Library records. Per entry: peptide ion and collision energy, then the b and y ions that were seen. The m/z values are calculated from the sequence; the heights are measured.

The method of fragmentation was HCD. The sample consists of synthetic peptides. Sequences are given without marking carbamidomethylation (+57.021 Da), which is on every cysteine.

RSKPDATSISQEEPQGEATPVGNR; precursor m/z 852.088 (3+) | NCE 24
BEGIN PEAKS
m/z=175.119 i=2 id=y1
m/z=244.140 i=2 id=b2
m/z=271.656 i=1 id=y5^2
m/z=289.162 i=2 id=y2
m/z=346.183 i=11 id=y3
m/z=372.235 i=5 id=b3
m/z=378.704 i=1 id=b7^2
m/z=422.220 i=3 id=y8^2
m/z=478.762 i=6 id=b9^2
m/z=514.760 i=1 id=y10^2
m/z=522.278 i=2 id=b10^2
m/z=542.305 i=51 id=y5
m/z=563.286 i=100 id=y11^2
m/z=584.315 i=8 id=b5
m/z=586.307 i=8 id=b11^2
m/z=627.807 i=5 id=y12^2
m/z=643.352 i=17 id=y6
m/z=650.828 i=20 id=b12^2
m/z=655.352 i=3 id=b6
m/z=692.329 i=2 id=y13^2
m/z=714.389 i=20 id=y7
m/z=715.350 i=91 id=b13^2
m/z=756.400 i=5 id=b7
m/z=763.876 i=8 id=b14^2
m/z=799.874 i=2 id=y15^2
m/z=827.905 i=15 id=b15^2
m/z=843.432 i=13 id=y8
m/z=856.416 i=6 id=y16^2
m/z=899.932 i=1 id=y17^2
m/z=900.453 i=32 id=y9
m/z=920.937 i=15 id=b17^2
m/z=985.974 i=3 id=y19^2
m/z=1006.980 i=25 id=b19^2
m/z=1028.512 i=7 id=y10
m/z=1043.548 i=5 id=b10
m/z=1092.014 i=2 id=y21^2
m/z=1105.040 i=5 id=b21^2
m/z=1125.565 i=84 id=y11
m/z=1171.607 i=5 id=b11
m/z=1254.607 i=12 id=y12
m/z=1300.649 i=9 id=b12
m/z=1383.650 i=7 id=y13
m/z=1429.692 i=40 id=b13
m/z=1511.708 i=2 id=y14
m/z=1598.740 i=5 id=y15
END PEAKS

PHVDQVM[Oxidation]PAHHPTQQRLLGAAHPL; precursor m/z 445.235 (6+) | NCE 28
BEGIN PEAKS
m/z=132.102 i=5 id=y1
m/z=225.111 i=13 id=b4^2
m/z=229.155 i=100 id=y2
m/z=235.119 i=77 id=b2
m/z=289.140 i=9 id=b5^2
m/z=334.187 i=10 id=b3
m/z=338.674 i=6 id=b6^2
m/z=366.214 i=6 id=y3
m/z=412.192 i=8 id=b7^2
m/z=437.251 i=6 id=y4
m/z=449.214 i=21 id=b4
m/z=467.937 i=9 id=y13^3
m/z=508.288 i=6 id=y5
m/z=513.623 i=3 id=y14^3
m/z=538.322 i=6 id=y10^2
m/z=559.310 i=9 id=y15^3
m/z=565.309 i=16 id=y6
m/z=577.273 i=47 id=b5
m/z=602.352 i=7 id=y11^2
m/z=615.339 i=15 id=y17^3
m/z=652.875 i=7 id=y12^2
m/z=664.351 i=3 id=y18^3
m/z=676.341 i=21 id=b6
m/z=701.402 i=18 id=y13^2
m/z=769.931 i=6 id=y14^2
m/z=813.413 i=4 id=b22^3
END PEAKS

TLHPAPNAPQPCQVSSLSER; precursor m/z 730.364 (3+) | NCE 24
BEGIN PEAKS
m/z=175.119 i=3 id=y1
m/z=352.198 i=5 id=b3
m/z=391.194 i=5 id=y3
m/z=401.714 i=10 id=b8^2
m/z=450.240 i=8 id=b9^2
m/z=453.238 i=4 id=y8^2
m/z=504.278 i=5 id=y4
m/z=514.270 i=8 id=b10^2
m/z=520.288 i=5 id=b5
m/z=581.780 i=100 id=y10^2
m/z=591.310 i=4 id=y5
m/z=642.811 i=5 id=b12^2
m/z=678.342 i=22 id=y6
m/z=694.335 i=27 id=y12^2
m/z=706.841 i=8 id=b13^2
m/z=729.854 i=4 id=y13^2
m/z=756.375 i=14 id=b14^2
m/z=777.410 i=17 id=y7
m/z=802.421 i=62 id=b8
m/z=835.402 i=5 id=y15^2
m/z=905.469 i=17 id=y8
m/z=919.447 i=4 id=y17^2
m/z=1027.532 i=50 id=b10
m/z=1065.499 i=4 id=y9
m/z=1162.552 i=64 id=y10
m/z=1290.611 i=3 id=y11
END PEAKS

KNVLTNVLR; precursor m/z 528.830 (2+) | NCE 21
BEGIN PEAKS
m/z=175.119 i=3 id=y1
m/z=243.145 i=6 id=b2
m/z=342.214 i=11 id=b3
m/z=455.298 i=7 id=b4
m/z=464.782 i=3 id=y8^2
m/z=501.314 i=3 id=y4
m/z=602.362 i=25 id=y5
m/z=715.446 i=35 id=y6
m/z=814.515 i=30 id=y7
m/z=882.541 i=6 id=b8
m/z=928.557 i=100 id=y8
END PEAKS

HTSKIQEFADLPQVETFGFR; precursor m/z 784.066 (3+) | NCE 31
BEGIN PEAKS
m/z=175.119 i=8 id=y1
m/z=239.114 i=12 id=b2
m/z=322.187 i=2 id=y2
m/z=379.209 i=7 id=y3
m/z=412.717 i=4 id=b7^2
m/z=454.241 i=6 id=b4
m/z=486.251 i=7 id=b8^2
m/z=492.251 i=1 id=y8^2
m/z=521.769 i=9 id=b9^2
m/z=526.277 i=7 id=y4
m/z=540.777 i=59 id=y9^2
m/z=567.325 i=4 id=b5
m/z=579.283 i=47 id=b10^2
m/z=597.319 i=5 id=y10^2
m/z=627.325 i=20 id=y5
m/z=635.825 i=9 id=b11^2
m/z=684.351 i=3 id=b12^2
m/z=695.383 i=6 id=b6
m/z=748.381 i=5 id=b13^2
m/z=756.367 i=30 id=y6
m/z=824.426 i=3 id=b7
m/z=855.436 i=35 id=y7
m/z=971.495 i=3 id=b8
m/z=983.495 i=18 id=y8
m/z=1042.532 i=3 id=b9
m/z=1080.547 i=100 id=y9
m/z=1157.559 i=11 id=b10
m/z=1193.631 i=8 id=y10
m/z=1270.643 i=17 id=b11
m/z=1308.658 i=8 id=y11
m/z=1379.695 i=6 id=y12
m/z=1526.764 i=2 id=y13
END PEAKS

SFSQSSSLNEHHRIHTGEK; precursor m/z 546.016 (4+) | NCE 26
BEGIN PEAKS
m/z=147.113 i=4 id=y1
m/z=235.108 i=27 id=b2
m/z=322.140 i=4 id=b3
m/z=489.267 i=4 id=y8^2
m/z=490.924 i=1 id=y12^3
m/z=519.934 i=4 id=y13^3
m/z=548.945 i=11 id=y14^3
m/z=557.797 i=2 id=y9^2
m/z=577.956 i=37 id=y15^3
m/z=620.642 i=11 id=y16^3
m/z=622.318 i=1 id=y10^2
m/z=649.652 i=100 id=y17^3
m/z=679.340 i=6 id=y11^2
m/z=698.675 i=4 id=y18^3
m/z=735.882 i=2 id=y12^2
m/z=779.398 i=8 id=y13^2
m/z=822.914 i=11 id=y14^2
m/z=866.430 i=54 id=y15^2
END PEAKS

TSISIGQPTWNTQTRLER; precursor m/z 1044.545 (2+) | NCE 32
BEGIN PEAKS
m/z=175.119 i=100 id=y1
m/z=189.087 i=23 id=b2
m/z=302.171 i=15 id=b3
m/z=389.203 i=46 id=b4
m/z=417.246 i=13 id=y3
m/z=701.365 i=77 id=y11^2
m/z=765.395 i=23 id=y12^2
m/z=793.905 i=46 id=y13^2
m/z=850.447 i=35 id=y14^2
m/z=893.963 i=48 id=y15^2
m/z=950.505 i=18 id=y16^2
m/z=994.021 i=26 id=y17^2
m/z=1401.723 i=60 id=y11
m/z=1586.803 i=26 id=y13
m/z=1913.972 i=40 id=b17
END PEAKS

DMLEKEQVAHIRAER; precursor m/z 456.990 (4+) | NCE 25
BEGIN PEAKS
m/z=175.119 i=5 id=y1
m/z=247.075 i=9 id=b2
m/z=360.159 i=1 id=b3
m/z=391.225 i=2 id=y6^2
m/z=426.744 i=8 id=y7^2
m/z=446.253 i=12 id=y11^3
m/z=476.278 i=4 id=y8^2
m/z=489.267 i=21 id=y12^3
m/z=526.962 i=100 id=y13^3
m/z=540.307 i=4 id=y9^2
m/z=570.642 i=2 id=y14^3
m/z=604.828 i=6 id=y10^2
m/z=668.876 i=7 id=y11^2
END PEAKS

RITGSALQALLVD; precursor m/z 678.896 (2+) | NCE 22
BEGIN PEAKS
m/z=134.045 i=2 id=y1
m/z=233.113 i=21 id=y2
m/z=346.197 i=9 id=y3
m/z=414.240 i=4 id=b8^2
m/z=449.759 i=26 id=b9^2
m/z=459.281 i=2 id=y4
m/z=506.301 i=77 id=b10^2
m/z=530.318 i=2 id=y5
m/z=562.843 i=100 id=b11^2
m/z=612.377 i=39 id=b12^2
m/z=699.415 i=2 id=b7
m/z=827.473 i=5 id=b8
m/z=898.510 i=11 id=b9
m/z=1011.595 i=30 id=b10
m/z=1124.679 i=28 id=b11
END PEAKS

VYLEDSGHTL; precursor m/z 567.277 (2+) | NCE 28
BEGIN PEAKS
m/z=132.102 i=2 id=y1
m/z=233.150 i=2 id=y2
m/z=263.139 i=66 id=b2
m/z=370.208 i=5 id=y3
m/z=376.223 i=8 id=b3
m/z=427.230 i=4 id=y4
m/z=436.211 i=7 id=y8^2
m/z=451.206 i=1 id=b8^2
m/z=505.266 i=2 id=b4
m/z=514.262 i=12 id=y5
m/z=517.743 i=6 id=y9^2
m/z=629.289 i=26 id=y6
m/z=758.332 i=49 id=y7
m/z=871.416 i=100 id=y8
m/z=901.405 i=1 id=b8
m/z=1002.453 i=1 id=b9
m/z=1034.479 i=20 id=y9
END PEAKS

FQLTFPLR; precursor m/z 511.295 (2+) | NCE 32
BEGIN PEAKS
m/z=175.119 i=9 id=y1
m/z=266.666 i=1 id=y4^2
m/z=276.134 i=50 id=b2
m/z=288.203 i=1 id=y2
m/z=317.190 i=1 id=y5^2
m/z=385.256 i=18 id=y3
m/z=389.218 i=3 id=b3
m/z=490.266 i=1 id=b4
m/z=532.324 i=18 id=y4
m/z=633.372 i=50 id=y5
m/z=746.456 i=100 id=y6
m/z=874.515 i=3 id=y7
END PEAKS